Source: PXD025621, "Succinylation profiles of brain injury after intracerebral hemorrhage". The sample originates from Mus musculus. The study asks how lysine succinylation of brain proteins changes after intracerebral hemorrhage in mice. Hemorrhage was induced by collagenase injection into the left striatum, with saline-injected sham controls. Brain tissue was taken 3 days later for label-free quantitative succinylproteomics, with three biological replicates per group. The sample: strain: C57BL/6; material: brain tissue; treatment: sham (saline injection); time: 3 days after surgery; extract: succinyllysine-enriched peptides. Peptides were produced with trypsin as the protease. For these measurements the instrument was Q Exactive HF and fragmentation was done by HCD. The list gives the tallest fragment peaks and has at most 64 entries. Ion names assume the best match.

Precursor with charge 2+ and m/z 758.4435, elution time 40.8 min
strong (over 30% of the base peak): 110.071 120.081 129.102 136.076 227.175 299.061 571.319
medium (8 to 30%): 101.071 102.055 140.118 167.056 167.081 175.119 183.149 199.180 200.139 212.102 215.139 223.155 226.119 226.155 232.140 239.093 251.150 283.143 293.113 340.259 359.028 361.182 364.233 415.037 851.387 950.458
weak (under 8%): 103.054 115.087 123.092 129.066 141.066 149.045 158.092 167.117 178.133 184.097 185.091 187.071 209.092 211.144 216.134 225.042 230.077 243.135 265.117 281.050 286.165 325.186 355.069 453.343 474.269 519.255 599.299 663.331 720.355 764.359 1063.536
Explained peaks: 102.055 [imm E] | 129.102 [y1-H2O] | 199.180 [a2] | 227.175 [b2] | 340.259 [b3] | 453.343 [b4] | 519.255 [y4] | 764.359 [y7] | 851.387 [y8] | 950.458 [y9] | 1063.536 [y10]
Best match: ILIILVSGTSGWEK, probability 90%
Theoretical neutral mass: 1514.8708 Da | Precursor mass error: +1.1 ppm | Share of listed intensity explained: 26% | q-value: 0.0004 | Protein match: Histamine N-methyltransferase (Hnmt, Q91VF2) | Organism: Mus musculus | Residues the ladder does not order: G8-S10, G11-K14